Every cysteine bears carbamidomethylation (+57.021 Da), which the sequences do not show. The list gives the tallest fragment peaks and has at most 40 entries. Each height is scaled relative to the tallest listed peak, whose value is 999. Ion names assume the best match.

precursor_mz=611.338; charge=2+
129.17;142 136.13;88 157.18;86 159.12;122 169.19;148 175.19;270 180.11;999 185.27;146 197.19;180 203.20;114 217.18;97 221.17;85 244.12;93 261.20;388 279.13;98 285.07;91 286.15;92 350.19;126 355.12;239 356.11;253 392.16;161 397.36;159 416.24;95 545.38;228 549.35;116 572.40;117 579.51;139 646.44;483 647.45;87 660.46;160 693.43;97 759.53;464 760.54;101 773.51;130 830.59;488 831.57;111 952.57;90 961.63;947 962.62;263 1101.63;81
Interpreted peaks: y9+ (961.63), y8+ (830.59), y6+ (646.44), y7+ (759.53), b2+ (261.20), y1+ (175.19), y9+ 13C (962.62), y5+ (545.38), b3+ (392.16), y8+ 13C (831.57), y7+ 13C (760.54), b2-NH3+ (244.12), y6+ 13C (647.45), y1-H2O+ (157.18)
Peptide candidates:
1) LM[Oxidation]MALTGLSIR, probability 99%
Formula: C52H96N14O15S2
Calculated monoisotopic mass: 1220.6621 Da
Order not shown by the fragments: L1-M2, G7-I10

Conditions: The sample was obtained from Mycolicibacterium smegmatis. Digestion protease: trypsin. The experiment used Orbitrap Fusion as its mass spectrometer. Fragment m/z values are accurate only to about 0.5.